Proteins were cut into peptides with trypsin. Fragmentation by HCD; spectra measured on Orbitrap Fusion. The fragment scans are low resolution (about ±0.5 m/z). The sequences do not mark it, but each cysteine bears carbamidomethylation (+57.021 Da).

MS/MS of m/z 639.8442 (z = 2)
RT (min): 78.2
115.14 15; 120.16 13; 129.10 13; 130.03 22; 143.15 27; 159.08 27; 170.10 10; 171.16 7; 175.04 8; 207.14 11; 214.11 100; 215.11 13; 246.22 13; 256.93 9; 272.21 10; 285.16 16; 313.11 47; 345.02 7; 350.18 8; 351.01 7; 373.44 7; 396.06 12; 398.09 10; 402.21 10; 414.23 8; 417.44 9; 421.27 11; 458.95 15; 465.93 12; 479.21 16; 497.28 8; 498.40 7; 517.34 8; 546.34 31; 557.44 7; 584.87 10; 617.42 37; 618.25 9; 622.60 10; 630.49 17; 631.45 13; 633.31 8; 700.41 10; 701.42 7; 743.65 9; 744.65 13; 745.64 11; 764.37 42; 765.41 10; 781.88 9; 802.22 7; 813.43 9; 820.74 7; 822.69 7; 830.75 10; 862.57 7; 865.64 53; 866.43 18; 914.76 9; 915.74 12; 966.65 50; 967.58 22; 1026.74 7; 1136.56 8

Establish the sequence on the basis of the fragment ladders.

The neutral mass calculated from the precursor m/z 639.8442 and charge 2+ is 1277.674 Da.

Series: y; read from: C-terminus; start: water plus a proton (19.018):
y1 175.04: +156.02 = R
y2 246.22: +71.18 = A
y 546.34: +300.12 = a mass that would fit H + Y, or N + W
y 617.42: +71.08 = A
y 764.37: +146.95 = F
y 865.64: +101.27 = T
y 966.65: +101.01 = T
y 1136.56: +169.91 = a mass that would fit A + V, or G + L/I
Last y ion to whole peptide (MH+): 142.12 = possibly A + A

b ladder from the N-terminus, baseline proton = 1.007:
b 143.15: +142.14 = possibly A + A
b 214.11: +70.96 = A
b 313.11: +99.00 = V
b 414.23: +101.12 = T

Putting the steps together: [142.14]AVTTFA[300.12]AR. This is not a full sequence.

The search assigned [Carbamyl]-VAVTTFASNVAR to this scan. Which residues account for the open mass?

[Carbamyl]-V accounts for the 142.14 gap (calc. 142.074).
SNV accounts for the 300.12 gap (calc. 300.143).
The whole peptide comes to 1277.673 Da, against 1277.674 measured.

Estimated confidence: 90%
Peak assignments: 214.11: b2, 865.64: y8, 966.65: y9, 313.11: b3, 764.37: y7, 617.42: y6, 546.34: y5, 143.15: b1, 967.58: y9 isotope, 285.16: a3, 115.14: a1, 120.16: imm. F, 246.22: y2, 765.41: y7 isotope, 618.25: y6 isotope, 1136.56: y11, 175.04: y1, 414.23: b4, 497.28: b5-H2O